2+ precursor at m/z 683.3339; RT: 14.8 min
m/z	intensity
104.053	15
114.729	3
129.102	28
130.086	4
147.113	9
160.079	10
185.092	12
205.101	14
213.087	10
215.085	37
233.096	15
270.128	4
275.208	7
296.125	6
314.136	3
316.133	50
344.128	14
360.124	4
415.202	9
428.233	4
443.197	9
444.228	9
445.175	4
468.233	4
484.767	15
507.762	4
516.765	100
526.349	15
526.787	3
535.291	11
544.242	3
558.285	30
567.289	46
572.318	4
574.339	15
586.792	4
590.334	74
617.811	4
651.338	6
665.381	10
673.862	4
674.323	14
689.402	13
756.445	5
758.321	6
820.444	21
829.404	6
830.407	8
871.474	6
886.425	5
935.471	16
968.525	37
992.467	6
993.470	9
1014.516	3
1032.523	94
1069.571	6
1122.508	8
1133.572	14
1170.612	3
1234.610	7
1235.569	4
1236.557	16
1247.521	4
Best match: MTTPDMVPAM[Oxidation]KK - near certain, 99%
Mods: oxidation on M10
Chemical formula: C57H100N14O18S3
Calculated monoisotopic mass: 1364.6502 Da
Bonds covered: 9 of 11
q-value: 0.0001
Source protein: Phosphoenolpyruvate synthase (ppsA, Q6LY97)
Taxon: Methanococcus maripaludis
Precursor neutral mass: 1364.653 Da
Order not shown by the fragments: P8-M10
Explained peaks:
y1+: 147.113
y2+: 275.208
y5+: 590.334
y6+: 689.402
y7+: 820.444
y8+: 935.471
y9+: 1032.523
y9++: 516.765
y10+: 1133.572
y10++: 567.289
y11+: 1234.610
y11++: 617.811
b2+: 233.096
y1-H2O+: 129.102
y1-NH3+: 130.086
y7-CH4SO+: 756.445
y8-CH4SO+: 871.474
y9-CH4SO+: 968.525
y9-H2O+: 1014.516
y9-CH4SO++: 484.767
y9-H2O++: 507.762
y10-CH4SO+: 1069.571
y10-CH4SO++: 535.291
y10-H2O++: 558.285
b2-H2O+: 215.085
b3-H2O+: 316.133
b7-H2O+: 758.321
a2+: 205.101
prec-CH4SO++: 651.338
prec-H2O++: 674.323
int(PD-CO): 185.092
int(PD): 213.087
int(TPD-H2O): 296.125
int(TPD): 314.136
int(PDM): 344.128
int(VPAM[Oxidation]): 415.202
int(PDMV): 443.197
int(PAM[Oxidation]K): 444.228
int(TPDM): 445.175
Imm-M: 104.053

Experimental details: Species listed for the study: Nitratidesulfovibrio vulgaris str. Hildenborough and Methanococcus maripaludis S2. Proteins were cut into peptides with trypsin. Acquired on Orbitrap Exploris 480 with HCD.